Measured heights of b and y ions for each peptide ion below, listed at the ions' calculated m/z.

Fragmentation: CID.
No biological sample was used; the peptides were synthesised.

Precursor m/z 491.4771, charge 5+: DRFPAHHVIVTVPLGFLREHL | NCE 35
185.440  7 "y4^3"
199.605  4 "y3^2"
210.106  1 "b3^2"
223.134  2 "y5^3"
242.122  3 "b6^3"
269.161  6 "y2"
272.135  5 "b2"
272.157  5 "y6^3"
277.656  2 "y4^2"
291.164  1 "y7^3"
328.859  4 "y8^3"
334.198  8 "y5^2"
358.526  4 "b9^3"
398.203  7 "y3"
407.732  11 "y6^2"
427.915  33 "y11^3"
431.209  31 "b7^2"
458.254  101 "b12^3"
460.938  129 "y12^3"
492.785  25 "y8^2"
516.257  3 "b4"
528.300  17 "b14^3"
531.656  5 "y14^3"
537.286  392 "b9^2"
547.307  6 "b15^3"
554.305  17 "y4"
577.342  20 "y15^3"
586.820  221 "b10^2"
587.294  274 "b5"
590.846  151 "y10^2"
623.028  63 "y16^3"
634.025  3 "b17^3"
637.344  1000 "b11^2"
641.369  665 "y11^2"
646.707  4 "y17^3"
667.389  15 "y5"
679.058  458 "y18^3"
686.878  491 "b12^2"
690.904  303 "y12^2"
724.353  9 "b6"
735.404  3 "b13^2"
747.446  6 "y13^2"
774.759  1 "b20^3"
814.457  13 "y6"
820.457  3 "b15^2"
861.411  3 "b7"
865.509  1 "y15^2"
871.478  33 "y7"
893.991  1 "b16^2"
950.533  1 "b17^2"
960.480  3 "b8"
984.562  2 "y8"
1028.584  1 "b18^2"
1073.564  1 "b9"
1081.615  1 "y9"
1169.668  1 "y20^2"
1273.680  1 "b11"

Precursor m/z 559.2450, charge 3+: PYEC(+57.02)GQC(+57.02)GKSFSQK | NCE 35
255.140  2 "y4^2"
261.123  124 "b2"
275.171  8 "y2"
298.656  3 "y5^2"
362.203  30 "y3"
390.166  77 "b3"
391.214  20 "y7^2"
471.229  33 "y8^2"
509.272  27 "y4"
535.258  13 "y9^2"
540.716  13 "b9^2"
550.197  104 "b4"
563.769  14 "y10^2"
584.232  10 "b10^2"
596.304  100 "y5"
607.218  12 "b5"
643.784  342 "y11^2"
701.282  19 "b12^2"
708.306  1000 "y12^2"
724.399  18 "y6"
735.277  47 "b6"
765.311  56 "b13^2"
781.420  75 "y7"
789.837  657 "y13^2"
895.307  16 "b7"
941.451  32 "y8"
952.329  11 "b8"
1069.510  1 "y9"
1080.424  8 "b9"
1126.531  8 "y10"
1167.456  2 "b10"
1286.562  2 "y11"
1314.524  1 "b11"
1401.556  1 "b12"

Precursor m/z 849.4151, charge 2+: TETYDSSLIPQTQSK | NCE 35
332.145  3 "b3"
362.203  2 "y3"
463.251  18 "y4"
495.209  3 "b4"
544.801  1 "y10^2"
591.310  4 "y5"
602.314  3 "y11^2"
610.235  14 "b5"
683.846  1 "y12^2"
688.362  1000 "y6"
697.268  7 "b6"
734.370  23 "y13^2"
784.300  13 "b7"
798.891  1 "y14^2"
801.446  130 "y7"
897.384  66 "b8"
914.531  26 "y8"
1001.563  26 "y9"
1010.468  332 "b9"
1088.595  29 "y10"
1107.520  2 "b10"
1203.622  25 "y11"
1235.579  11 "b11"
1336.627  6 "b12"
1366.685  8 "y12"
1464.685  10 "b13"
1467.733  7 "y13"
1551.717  2 "b14"

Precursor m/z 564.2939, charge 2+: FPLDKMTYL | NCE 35
245.128  203 "b2"
295.165  101 "y2"
301.171  8 "b5^2"
328.178  15 "y5^2"
358.213  41 "b3"
396.213  37 "y3"
417.215  56 "b7^2"
442.233  203 "y7^2"
473.239  77 "b4"
490.760  975 "y8^2"
498.747  1000 "b8^2"
527.253  40 "y4"
601.334  45 "b5"
655.348  69 "y5"
732.375  47 "b6"
770.375  162 "y6"
833.423  144 "b7"
883.459  467 "y7"
980.512  79 "y8"
996.486  144 "b8"

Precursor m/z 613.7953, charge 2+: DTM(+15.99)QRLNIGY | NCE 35
182.081  61 "y1"
217.082  8 "b2"
239.103  347 "y2"
352.187  207 "y3"
364.117  15 "b3"
368.211  1 "y6^2"
381.184  15 "b6^2"
432.240  10 "y7^2"
438.206  125 "b7^2"
466.230  161 "y4"
492.176  31 "b4"
494.748  1000 "b8^2"
505.758  270 "y8^2"
523.258  644 "b9^2"
556.282  35 "y9^2"
579.314  97 "y5"
648.277  115 "b5"
735.415  69 "y6"
761.361  219 "b6"
863.473  61 "y7"
875.404  438 "b7"
988.488  652 "b8"
1010.509  23 "y8"
1045.510  122 "b9"